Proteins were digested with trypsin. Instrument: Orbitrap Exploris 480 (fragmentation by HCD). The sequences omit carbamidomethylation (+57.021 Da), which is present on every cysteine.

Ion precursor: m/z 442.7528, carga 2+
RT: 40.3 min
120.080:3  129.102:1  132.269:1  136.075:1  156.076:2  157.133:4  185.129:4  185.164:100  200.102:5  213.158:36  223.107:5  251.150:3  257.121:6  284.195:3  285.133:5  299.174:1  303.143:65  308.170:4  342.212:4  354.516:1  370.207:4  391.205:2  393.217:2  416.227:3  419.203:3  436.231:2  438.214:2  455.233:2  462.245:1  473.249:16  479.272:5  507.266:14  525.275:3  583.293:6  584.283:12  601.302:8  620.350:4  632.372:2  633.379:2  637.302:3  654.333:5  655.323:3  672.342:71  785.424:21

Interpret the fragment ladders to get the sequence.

The uncharged mass of the precursor at m/z 442.7528 (2+) is 883.491 Da.

Reading from the C-terminal end, the y series starts at water plus a proton (19.018):
y2 303.143: +284.125 = a gap (could be F + H, in either order)
y3 416.227: +113.084 = L/I
y4 473.249: +57.022 = G
y5 601.302: +128.053 = Q
y6 672.342: +71.040 = A
y7 785.424: +113.082 = L/I
From the final y ion to the whole peptide (MH+): 99.07 = V

The b series goes from the N-terminus, and its starting value is a proton (1.007):
b2 213.158: +212.151 = a gap (could be L/I + V, in either order)
b3 284.195: +71.037 = A

Partial sequence: VLAQGL<gap 284.125>. Mass does not tell L from I, so L stands for either.

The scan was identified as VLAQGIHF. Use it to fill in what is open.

The gap of 284.125 is HF, calculated 284.127.
Calculated mass 883.492 Da; observed 883.491 Da.

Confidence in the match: very strong, 99%
Peak annotations: 303.143 (y2), 416.227 (y3), 473.249 (y4), 601.302 (y5), 672.342 (y6), 785.424 (y7), 393.217 (y7 2+), 213.158 (b2), 284.195 (b3), 285.133 (y2-H2O), 584.283 (y5-NH3), 185.164 (a2), 157.133 (internal-LA-CO), 185.129 (internal-LA), 200.102 (internal-AQ), 251.150 (internal-IH), 257.121 (internal-AQG), 308.170 (internal-GIH), 370.207 (internal-LAQG), 436.231 (internal-QGIH), 120.080 (imm(F))